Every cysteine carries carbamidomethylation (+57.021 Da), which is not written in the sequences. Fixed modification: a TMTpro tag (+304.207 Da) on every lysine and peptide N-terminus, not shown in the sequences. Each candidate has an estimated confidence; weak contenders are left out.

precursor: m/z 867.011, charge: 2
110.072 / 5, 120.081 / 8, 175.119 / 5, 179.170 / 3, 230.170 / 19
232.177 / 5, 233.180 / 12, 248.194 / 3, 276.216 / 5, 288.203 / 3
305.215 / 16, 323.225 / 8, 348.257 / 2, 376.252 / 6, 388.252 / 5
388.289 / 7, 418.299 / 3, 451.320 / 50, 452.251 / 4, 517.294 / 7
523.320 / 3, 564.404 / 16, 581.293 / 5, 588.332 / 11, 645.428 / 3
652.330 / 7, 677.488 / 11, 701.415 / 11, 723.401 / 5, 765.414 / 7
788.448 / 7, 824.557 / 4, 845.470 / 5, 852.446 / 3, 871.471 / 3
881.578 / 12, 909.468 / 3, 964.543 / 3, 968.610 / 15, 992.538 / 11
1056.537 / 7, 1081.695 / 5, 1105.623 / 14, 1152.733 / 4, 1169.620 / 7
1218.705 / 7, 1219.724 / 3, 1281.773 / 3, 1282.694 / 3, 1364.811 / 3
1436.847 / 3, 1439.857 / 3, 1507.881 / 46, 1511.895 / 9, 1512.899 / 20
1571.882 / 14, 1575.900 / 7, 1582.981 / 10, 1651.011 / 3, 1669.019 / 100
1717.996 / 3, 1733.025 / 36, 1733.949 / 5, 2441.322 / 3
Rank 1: M[Oxidation]EALSGFLIK - very high, 99%
Modified residues: oxidation on M1
Chemical formula: C67[13C]14H135N13[15N]4O21S
Cleavages seen: 9 of 9
Organism: Python bivittatus
Precursor neutral mass: 1732.007 Da
Identified fragments: 451.320: y_1, 1733.025: precursor, 305.215: tag ion, 564.404: y_2, 968.610: y_6, 1105.623: b_8-CH4SO, 881.578: y_5, 677.488: y_3, 992.538: b_7-CH4SO, 701.415: b_4-CH4SO, 588.332: b_3-CH4SO, 120.081: immonium F, 517.294: b_2-CH4SO, 652.330: b_3, 765.414: b_4, 1218.705: b_9-CH4SO, 788.448: b_5-CH4SO, 1169.620: b_8, 1056.537: b_7, 845.470: b_6-CH4SO, 581.293: b_2, 1081.695: y_7, 452.251: b_1, 824.557: y_4, 1152.733: y_8, 1282.694: b_9, 852.446: b_5, 1281.773: y_9, 909.468: b_6

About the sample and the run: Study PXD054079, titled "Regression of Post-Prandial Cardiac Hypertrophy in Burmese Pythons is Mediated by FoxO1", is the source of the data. The origin of the sample is Python bivittatus. Experimental condition: material: heart ventricle tissue; mixed: pooled feeding timepoints (TMT multiplex). Cleaved with trypsin. Measurements were performed with Q Exactive HF-X as the instrument. The peak lists were processed by MaxQuant, which moves fragments of known charge to their 1+ m/z.